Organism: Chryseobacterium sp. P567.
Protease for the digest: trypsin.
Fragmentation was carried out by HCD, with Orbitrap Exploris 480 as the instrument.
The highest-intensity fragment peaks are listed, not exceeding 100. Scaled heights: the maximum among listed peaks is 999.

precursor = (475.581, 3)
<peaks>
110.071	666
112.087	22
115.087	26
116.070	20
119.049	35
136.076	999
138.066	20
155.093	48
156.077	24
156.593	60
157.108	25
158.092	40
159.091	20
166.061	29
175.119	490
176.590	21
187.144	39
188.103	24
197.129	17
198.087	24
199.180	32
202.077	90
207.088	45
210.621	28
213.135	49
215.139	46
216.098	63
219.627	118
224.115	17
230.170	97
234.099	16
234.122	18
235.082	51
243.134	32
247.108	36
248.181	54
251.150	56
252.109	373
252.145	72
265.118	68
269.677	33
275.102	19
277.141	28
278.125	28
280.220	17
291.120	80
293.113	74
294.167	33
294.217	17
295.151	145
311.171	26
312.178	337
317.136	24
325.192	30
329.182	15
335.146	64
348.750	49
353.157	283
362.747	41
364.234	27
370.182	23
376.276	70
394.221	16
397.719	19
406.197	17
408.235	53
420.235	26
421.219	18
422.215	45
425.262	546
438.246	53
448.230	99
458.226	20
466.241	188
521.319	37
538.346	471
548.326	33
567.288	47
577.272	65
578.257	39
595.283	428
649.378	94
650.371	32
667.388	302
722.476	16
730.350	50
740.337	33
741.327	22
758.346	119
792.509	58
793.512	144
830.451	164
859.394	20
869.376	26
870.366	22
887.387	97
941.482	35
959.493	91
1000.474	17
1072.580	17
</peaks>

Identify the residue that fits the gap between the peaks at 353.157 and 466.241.
A gap of 113.084 fits leucine or isoleucine (L/I), residue mass 113.084.

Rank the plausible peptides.
  HNTIEYEIIHR - almost certain, 99%

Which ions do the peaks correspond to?
175.119 [y1]; 312.178 [y2]; 156.593 [y2(2+)]; 425.262 [y3]; 213.135 [y3(2+)]; 538.346 [y4]; 269.677 [y4(2+)]; 667.388 [y5]; 830.451 [y6]; 959.493 [y7]; 1072.580 [y8]; 252.109 [b2]; 353.157 [b3]; 466.241 [b4]; 595.283 [b5]; 758.346 [b6]; 887.387 [b7]; 1000.474 [b8]; 157.108 [y1-H2O]; 158.092 [y1-NH3]; 294.167 [y2-H2O]; 295.151 [y2-NH3]; 408.235 [y3-NH3]; 521.319 [y4-NH3]; 649.378 [y5-H2O]; 325.192 [y5-H2O(2+)]; 941.482 [y7-H2O]; 234.099 [b2-H2O]; 235.082 [b2-NH3]; 335.146 [b3-H2O]; 448.230 [b4-H2O]; 577.272 [b5-H2O]; 578.257 [b5-NH3]; 740.337 [b6-H2O]; 741.327 [b6-NH3]; 869.376 [b7-H2O]; 870.366 [b7-NH3]; 224.115 [a2]; 438.246 [a4]; 567.288 [a5]; 730.350 [a6]; 859.394 [a7]; 187.144 [internal-TI-CO]; 188.103 [internal-NT-CO]; 197.129 [internal-TI-H2O]; 198.087 [internal-NT-H2O]; 215.139 [internal-TI]; 216.098 [internal-NT]; 243.134 [internal-IE]; 251.150 [internal-IH]; 265.118 [internal-EY-CO]; 275.102 [internal-EY-H2O]; 293.113 [internal-EY]; 311.171 [internal-NTI-H2O]; 329.182 [internal-NTI]; 364.234 [internal-IIH]; 406.197 [internal-IEY]; 458.226 [internal-NTIE]; 110.071 [imm(H)]; 112.087 [imm(R-NH3)]; 136.076 [imm(Y)]

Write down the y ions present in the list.
y1, y2, y3, y4, y5, y6, y7 and y8.

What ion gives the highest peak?
Assignment for m/z 136.076: imm(Y), i.e. the immonium ion of tyrosine.

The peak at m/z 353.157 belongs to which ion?
What appears at m/z 353.157 is b3, namely the first 3 residues (HNT), charge 1+.

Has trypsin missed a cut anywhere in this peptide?
Missed cleavages: none.